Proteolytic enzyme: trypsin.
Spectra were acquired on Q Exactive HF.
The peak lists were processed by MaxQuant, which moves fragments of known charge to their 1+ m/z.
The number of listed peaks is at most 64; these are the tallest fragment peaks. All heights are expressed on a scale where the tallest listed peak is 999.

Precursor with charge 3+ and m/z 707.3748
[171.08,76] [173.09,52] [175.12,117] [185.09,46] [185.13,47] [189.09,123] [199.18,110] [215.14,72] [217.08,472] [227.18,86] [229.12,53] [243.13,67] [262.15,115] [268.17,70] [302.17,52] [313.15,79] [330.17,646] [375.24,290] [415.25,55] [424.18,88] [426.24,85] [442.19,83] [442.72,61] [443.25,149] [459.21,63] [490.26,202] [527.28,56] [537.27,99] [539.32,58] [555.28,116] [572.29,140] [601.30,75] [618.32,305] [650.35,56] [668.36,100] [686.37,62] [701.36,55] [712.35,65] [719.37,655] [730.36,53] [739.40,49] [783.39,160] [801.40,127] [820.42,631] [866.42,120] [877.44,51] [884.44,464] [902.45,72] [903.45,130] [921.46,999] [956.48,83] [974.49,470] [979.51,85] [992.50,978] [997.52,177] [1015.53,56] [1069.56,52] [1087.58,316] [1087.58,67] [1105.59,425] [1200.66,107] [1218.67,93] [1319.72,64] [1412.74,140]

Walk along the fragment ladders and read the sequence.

Charge 3+ and m/z 707.3748 put the neutral mass of the precursor at 2119.103 Da.

y series (read from the C-terminus; start 19.018, water plus a proton):
y1 175.12: +156.10 = R
y2 262.15: +87.03 = S
y3 375.24: +113.09 = L/I
y4 490.26: +115.02 = D
y5 618.32: +128.06 = Q
y6 719.37: +101.05 = T
y7 820.42: +101.05 = T
y8 921.46: +101.04 = T
y9 992.50: +71.04 = A
y10 1105.59: +113.09 = L/I
y11 1218.67: +113.08 = L/I
y12 1319.72: +101.05 = T
Remainder from the last y ion to MH+: 800.39 = a gap, not read here

The b ions, taken from the N-terminus, build up from a proton (1.007):
b2 217.08: +216.07 = maybe D + T, or E + S; order not shown
b3 330.17: +113.09 = L/I
b5 572.29: +242.12 = maybe E + L/I, or K + N, or N + Q; order not shown
b7 730.36: +158.07 = maybe A + S, or G + T; order not shown
b8 801.40: +71.04 = A
b9 902.45: +101.05 = T
b10 1015.53: +113.08 = L/I

Reading, N- to C-terminus: [216.07]L[242.12][158.07]ATLLATTTQDLSR (unresolved stretches are given as masses). L = Leu or Ile.

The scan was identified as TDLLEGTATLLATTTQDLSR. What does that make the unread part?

216.07: TD, 216.075 by calculation
242.12: LE, 242.127 by calculation
158.07: GT, 158.069 by calculation
Total: 2119.101 Da calculated, 2119.103 Da from the precursor.

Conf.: 99%
Annotation: TA internal 173.09 | y1 175.12 | LA internal 185.13 | a2 189.09 | LL-CO internal 199.18 | TL internal 215.14 | b2 217.08 | LL internal 227.18 | DL internal 229.12 | LE internal 243.13 | y2 262.15 | a3 302.17 | b3 330.17 | y3 375.24 | y4 490.26 | b5 572.29 | y5-NH3 601.30 | y5 618.32 | b7-H2O 712.35 | y6 719.37 | b7 730.36 | b8-H2O 783.39 | b8 801.40 | y7 820.42 | b9-H2O 884.44 | b9 902.45 | y8-H2O 903.45 | y8 921.46 | y9-H2O 974.49 | y9 992.50 | b10-H2O 997.52 | b10 1015.53 | y10-H2O 1087.58 | y10 1105.59 | y11-H2O 1200.66 | y11 1218.67 | y12 1319.72